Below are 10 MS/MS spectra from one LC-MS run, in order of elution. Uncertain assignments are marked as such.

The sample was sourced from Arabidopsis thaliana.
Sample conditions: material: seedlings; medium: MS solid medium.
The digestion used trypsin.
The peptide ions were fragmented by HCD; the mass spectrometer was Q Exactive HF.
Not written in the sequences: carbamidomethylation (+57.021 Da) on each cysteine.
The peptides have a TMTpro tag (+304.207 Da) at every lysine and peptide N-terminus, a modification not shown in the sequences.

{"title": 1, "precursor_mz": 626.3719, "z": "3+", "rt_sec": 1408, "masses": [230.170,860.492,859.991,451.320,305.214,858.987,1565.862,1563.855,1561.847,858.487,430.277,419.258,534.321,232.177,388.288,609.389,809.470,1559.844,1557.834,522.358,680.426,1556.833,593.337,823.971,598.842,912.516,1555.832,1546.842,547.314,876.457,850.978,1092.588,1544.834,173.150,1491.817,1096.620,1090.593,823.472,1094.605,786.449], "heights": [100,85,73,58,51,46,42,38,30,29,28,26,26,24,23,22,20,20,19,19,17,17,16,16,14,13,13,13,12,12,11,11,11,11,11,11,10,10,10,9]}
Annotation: 451.320 y1 +K, 522.358 y2 +A, 609.389 y3 +S, 680.426 y4 +A, 809.470 y5 +E, 419.258 b1 +N, 534.321 b4 2+ +KTD, 598.842 b5 2+ +E, 305.214 intact tag
Rank 1: NKTDEASAK selected as M+1 99%

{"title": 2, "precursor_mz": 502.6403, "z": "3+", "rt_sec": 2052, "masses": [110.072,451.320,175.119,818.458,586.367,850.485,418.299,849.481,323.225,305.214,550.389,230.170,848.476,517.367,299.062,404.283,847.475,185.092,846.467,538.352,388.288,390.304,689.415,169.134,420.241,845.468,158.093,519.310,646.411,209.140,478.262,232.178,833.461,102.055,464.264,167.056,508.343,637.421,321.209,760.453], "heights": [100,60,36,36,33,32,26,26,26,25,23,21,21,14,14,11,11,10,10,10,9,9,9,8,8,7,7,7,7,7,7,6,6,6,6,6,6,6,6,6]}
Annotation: 451.320 y1 +K, 550.389 y2 +V, 418.299 b1 +I, 517.367 b2 +V, 646.411 b3 +E, 818.458 b5 +GD, 478.262 b6 2+ +H, 390.304 a1, 102.055 imm. E, 110.072 imm. H, 305.214 intact tag
Rank 1: IVEGDHVK selected as M+1 99%

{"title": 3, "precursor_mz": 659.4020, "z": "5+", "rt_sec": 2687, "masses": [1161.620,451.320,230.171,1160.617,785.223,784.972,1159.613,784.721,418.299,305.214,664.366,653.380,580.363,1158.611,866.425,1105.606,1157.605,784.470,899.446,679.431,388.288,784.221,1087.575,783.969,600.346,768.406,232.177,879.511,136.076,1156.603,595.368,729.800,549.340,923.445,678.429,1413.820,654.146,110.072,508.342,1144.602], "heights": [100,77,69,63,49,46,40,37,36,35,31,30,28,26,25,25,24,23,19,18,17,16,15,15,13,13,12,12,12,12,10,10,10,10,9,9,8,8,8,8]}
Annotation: 451.320 y1 +K, 580.363 y2 +E, 679.431 y3 +V, 879.511 y5 +AE, 1105.606 y7 +PE, 729.800 b8 3+, 305.214 intact tag
Rank 1: EKKEEVVKPEAEVEK selected as M+1 90%

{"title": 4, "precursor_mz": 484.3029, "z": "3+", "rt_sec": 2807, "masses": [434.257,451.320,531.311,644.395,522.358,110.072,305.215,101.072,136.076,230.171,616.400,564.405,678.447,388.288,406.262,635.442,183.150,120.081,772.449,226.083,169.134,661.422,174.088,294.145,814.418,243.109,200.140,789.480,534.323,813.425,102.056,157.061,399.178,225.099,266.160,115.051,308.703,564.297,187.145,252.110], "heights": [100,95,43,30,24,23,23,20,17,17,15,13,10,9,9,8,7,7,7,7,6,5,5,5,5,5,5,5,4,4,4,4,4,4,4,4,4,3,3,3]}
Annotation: 451.320 y1 +K, 564.405 y2 +I, 678.447 y3 +N, 434.257 b1 +E, 531.311 b2 +P, 644.395 b3 +I, 772.449 b4 +Q, 661.422 y3-NH3, 789.480 y4-NH3, 406.262 a1, 616.400 a3, 243.109 internal-QN, 101.072 imm. Q, 102.056 imm. E, 305.215 intact tag
Rank 1: EPIQNIK selected as M+1 99%

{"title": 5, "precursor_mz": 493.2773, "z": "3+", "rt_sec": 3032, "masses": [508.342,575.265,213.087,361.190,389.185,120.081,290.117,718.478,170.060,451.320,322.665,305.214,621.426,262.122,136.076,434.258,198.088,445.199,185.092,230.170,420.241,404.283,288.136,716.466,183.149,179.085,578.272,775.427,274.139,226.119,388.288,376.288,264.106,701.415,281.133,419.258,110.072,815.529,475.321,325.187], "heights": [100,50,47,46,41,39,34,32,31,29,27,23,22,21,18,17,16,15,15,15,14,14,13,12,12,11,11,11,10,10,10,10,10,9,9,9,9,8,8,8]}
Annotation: 578.272 y5, 434.258 b1 +E, 701.415 b4 +PIG, 305.214 intact tag
Rank 1: EPIGVVSVCGR selected as M+1 45%

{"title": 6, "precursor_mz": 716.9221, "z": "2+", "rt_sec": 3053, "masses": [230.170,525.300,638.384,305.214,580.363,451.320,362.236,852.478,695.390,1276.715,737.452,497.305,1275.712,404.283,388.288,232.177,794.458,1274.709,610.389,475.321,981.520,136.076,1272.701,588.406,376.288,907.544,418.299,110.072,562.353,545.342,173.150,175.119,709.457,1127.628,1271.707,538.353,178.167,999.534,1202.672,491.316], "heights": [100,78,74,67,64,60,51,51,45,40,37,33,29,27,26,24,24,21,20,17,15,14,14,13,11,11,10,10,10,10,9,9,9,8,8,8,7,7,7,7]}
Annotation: 451.320 y1 +K, 580.363 y2 +E, 695.390 y3 +D, 794.458 y4 +V, 907.544 y5 +L, 362.236 b1 +G, 525.300 b2 +Y, 638.384 b3 +L, 737.452 b4 +V, 852.478 b5 +D, 981.520 b6 +E, 562.353 y2-H2O, 497.305 a2, 610.389 a3, 709.457 a4, 136.076 imm. Y, 305.214 intact tag
Rank 1: GYLVDEK selected as M+1 99%

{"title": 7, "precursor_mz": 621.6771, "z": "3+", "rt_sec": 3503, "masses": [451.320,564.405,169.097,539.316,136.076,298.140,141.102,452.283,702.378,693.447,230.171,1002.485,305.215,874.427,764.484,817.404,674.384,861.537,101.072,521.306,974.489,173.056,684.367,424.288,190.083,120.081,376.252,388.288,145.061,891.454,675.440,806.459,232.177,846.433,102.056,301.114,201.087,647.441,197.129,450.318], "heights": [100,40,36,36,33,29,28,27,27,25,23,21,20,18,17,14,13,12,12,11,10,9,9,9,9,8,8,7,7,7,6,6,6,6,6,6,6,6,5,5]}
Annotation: 451.320 y1 +K, 564.405 y2 +I, 693.447 y3 +E, 764.484 y4 +A, 861.537 y5 +P, 452.283 b1 +F, 539.316 b2 +S, 702.378 b3 +Y, 817.404 b4 +N[+0.9840], 874.427 b5 +G, 1002.485 b6 +Q, 675.440 y3-H2O, 521.306 b2-H2O, 684.367 b3-H2O, 424.288 a1, 674.384 a3, 846.433 a5, 974.489 a6, 141.102 internal-PA-CO, 145.061 internal-N[+0.9840]G-CO, 169.097 internal-PA, 173.056 internal-N[+0.9840]G, 201.087 internal-AE, 298.140 internal-PAE, 301.114 internal-N[+0.9840]GQ, 101.072 imm. Q, 102.056 imm. E, 120.081 imm. F, 136.076 imm. Y, 305.215 intact tag
Rank 1: FSYN[+0.9840]GQPAEIK 99%

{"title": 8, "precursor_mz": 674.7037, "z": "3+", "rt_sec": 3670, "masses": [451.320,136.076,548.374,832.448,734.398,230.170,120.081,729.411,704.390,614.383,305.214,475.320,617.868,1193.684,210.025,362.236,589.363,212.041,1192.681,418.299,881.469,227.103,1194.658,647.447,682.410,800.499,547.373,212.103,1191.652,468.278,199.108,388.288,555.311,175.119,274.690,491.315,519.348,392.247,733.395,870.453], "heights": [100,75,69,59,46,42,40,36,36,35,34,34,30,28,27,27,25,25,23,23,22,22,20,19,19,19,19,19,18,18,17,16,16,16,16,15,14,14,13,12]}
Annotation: 451.320 y1 +K, 614.383 y2 +Y, 729.411 y3 +D, 362.236 b1 +G, 475.320 b2 +I, 589.363 b3 +N, 704.390 b4 +D, 832.448 b5 +Q, 136.076 imm. Y, 305.214 intact tag
Rank 1: GINDQIM[+15.9949]SIDYK selected as M+1 99%

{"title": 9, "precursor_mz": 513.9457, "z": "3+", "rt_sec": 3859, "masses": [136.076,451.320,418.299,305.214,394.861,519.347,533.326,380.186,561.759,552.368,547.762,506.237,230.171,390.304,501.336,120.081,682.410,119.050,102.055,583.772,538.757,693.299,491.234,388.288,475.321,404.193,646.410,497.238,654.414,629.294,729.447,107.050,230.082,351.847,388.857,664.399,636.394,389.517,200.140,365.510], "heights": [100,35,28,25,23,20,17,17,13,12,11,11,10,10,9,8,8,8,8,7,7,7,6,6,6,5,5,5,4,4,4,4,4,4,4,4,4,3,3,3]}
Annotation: 693.299 y6, 418.299 b1 +I, 533.326 b2 +D, 646.410 b3 +I, 729.447 b4-H2O, 390.304 a1, 305.214 intact tag
Rank 1: IDITVSDAMNR selected as M+1 99%

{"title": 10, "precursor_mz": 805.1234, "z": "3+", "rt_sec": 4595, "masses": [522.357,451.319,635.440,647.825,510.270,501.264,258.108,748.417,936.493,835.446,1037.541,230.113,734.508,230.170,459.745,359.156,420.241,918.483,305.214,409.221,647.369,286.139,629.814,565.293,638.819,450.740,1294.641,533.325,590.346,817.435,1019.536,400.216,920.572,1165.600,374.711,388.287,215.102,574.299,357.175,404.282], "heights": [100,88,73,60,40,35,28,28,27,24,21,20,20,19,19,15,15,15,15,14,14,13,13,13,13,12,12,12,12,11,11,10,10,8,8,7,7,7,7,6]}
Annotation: 451.319 y1 +K, 522.357 y2 +A, 635.440 y3 +I, 734.508 y4 +V, 920.572 y6 +DA, 420.241 b1 +D, 533.325 b2 +L, 590.346 b3 +G, 647.369 b4 +G, 748.417 b5 +T, 835.446 b6 +S, 936.493 b7 +T, 1037.541 b8 +T, 1165.600 b9 +Q, 1294.641 b10 +E, 817.435 b6-H2O, 918.483 b7-H2O, 1019.536 b8-H2O, 215.102 internal-VD, 230.113 internal-TQ, 258.108 internal-QE, 286.139 internal-VDA, 357.175 internal-QEV, 359.156 internal-TQE, 305.214 intact tag
Rank 1: DLGGTSTTQEVVDAVIAK selected as M+1 99%